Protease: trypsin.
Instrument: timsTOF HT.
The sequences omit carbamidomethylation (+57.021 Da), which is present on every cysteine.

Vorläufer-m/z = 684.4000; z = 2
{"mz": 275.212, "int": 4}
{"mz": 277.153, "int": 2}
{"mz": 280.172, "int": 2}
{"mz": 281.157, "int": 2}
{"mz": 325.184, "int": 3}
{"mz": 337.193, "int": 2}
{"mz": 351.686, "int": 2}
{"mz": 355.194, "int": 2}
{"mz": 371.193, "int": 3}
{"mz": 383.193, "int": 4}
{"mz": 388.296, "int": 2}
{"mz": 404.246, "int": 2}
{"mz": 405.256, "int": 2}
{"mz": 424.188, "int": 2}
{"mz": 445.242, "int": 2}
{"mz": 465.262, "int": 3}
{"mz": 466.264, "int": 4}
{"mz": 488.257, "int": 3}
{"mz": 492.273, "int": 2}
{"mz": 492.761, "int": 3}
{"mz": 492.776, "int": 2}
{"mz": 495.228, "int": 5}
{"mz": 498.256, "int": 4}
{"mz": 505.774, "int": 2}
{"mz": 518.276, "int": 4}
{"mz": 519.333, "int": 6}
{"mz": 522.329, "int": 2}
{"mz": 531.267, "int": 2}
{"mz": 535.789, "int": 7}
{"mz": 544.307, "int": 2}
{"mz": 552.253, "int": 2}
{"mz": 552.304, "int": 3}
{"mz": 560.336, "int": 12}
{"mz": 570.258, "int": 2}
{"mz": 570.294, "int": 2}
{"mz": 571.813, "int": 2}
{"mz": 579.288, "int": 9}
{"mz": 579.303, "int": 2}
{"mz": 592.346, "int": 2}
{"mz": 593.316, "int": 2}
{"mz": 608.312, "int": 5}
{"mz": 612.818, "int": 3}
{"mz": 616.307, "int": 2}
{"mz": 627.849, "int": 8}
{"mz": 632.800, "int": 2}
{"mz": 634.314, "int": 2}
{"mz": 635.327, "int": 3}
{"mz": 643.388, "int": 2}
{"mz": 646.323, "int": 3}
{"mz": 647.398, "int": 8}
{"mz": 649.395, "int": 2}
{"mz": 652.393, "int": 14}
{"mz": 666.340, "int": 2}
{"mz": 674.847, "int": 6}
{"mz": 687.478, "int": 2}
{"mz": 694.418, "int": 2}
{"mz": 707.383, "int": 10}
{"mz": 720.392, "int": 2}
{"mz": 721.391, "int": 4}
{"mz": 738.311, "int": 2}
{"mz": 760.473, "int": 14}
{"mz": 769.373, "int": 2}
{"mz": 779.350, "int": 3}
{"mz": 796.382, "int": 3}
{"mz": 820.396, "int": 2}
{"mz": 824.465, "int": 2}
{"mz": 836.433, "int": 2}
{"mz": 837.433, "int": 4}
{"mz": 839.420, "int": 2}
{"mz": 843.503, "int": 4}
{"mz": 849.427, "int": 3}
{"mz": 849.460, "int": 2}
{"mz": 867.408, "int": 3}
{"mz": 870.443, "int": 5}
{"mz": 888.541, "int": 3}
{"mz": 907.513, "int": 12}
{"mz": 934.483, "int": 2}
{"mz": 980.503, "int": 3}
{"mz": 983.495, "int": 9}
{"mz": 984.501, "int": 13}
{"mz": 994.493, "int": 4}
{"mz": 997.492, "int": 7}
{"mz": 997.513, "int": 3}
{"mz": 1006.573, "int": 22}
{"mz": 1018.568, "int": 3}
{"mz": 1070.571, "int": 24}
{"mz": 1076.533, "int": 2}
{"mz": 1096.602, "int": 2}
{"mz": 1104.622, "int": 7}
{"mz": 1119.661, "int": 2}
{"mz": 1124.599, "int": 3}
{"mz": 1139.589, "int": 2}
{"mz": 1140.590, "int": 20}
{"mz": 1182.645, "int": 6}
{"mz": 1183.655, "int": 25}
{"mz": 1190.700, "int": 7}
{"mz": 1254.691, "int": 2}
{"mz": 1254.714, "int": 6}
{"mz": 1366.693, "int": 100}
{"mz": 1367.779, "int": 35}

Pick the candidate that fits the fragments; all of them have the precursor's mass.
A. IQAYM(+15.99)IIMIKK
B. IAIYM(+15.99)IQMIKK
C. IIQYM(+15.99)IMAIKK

IAIYM(+15.99)IQMIKK, choice B.

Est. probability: 99%
Ions assigned: 275.212 is y2, 388.296 is y3, 424.188 is int(IYM(+15.99)), 495.228 is int(AIYM(+15.99)), 519.333 is y4, 535.789 is y8²⁺, 552.253 is int(YM(+15.99)IQ), 608.312 is b5, 627.849 is y10²⁺, 647.398 is y5, 652.393 is prec-CH4SO²⁺, 721.391 is b6, 760.473 is y6, 849.460 is b7, 907.513 is y7, 980.503 is b8, 1006.573 is y8-CH4SO, 1070.571 is y8, 1076.533 is b9-NH3, 1119.661 is y9-CH4SO, 1183.655 is y9, 1190.700 is y10-CH4SO, 1254.691 is y10, 1367.779 is prec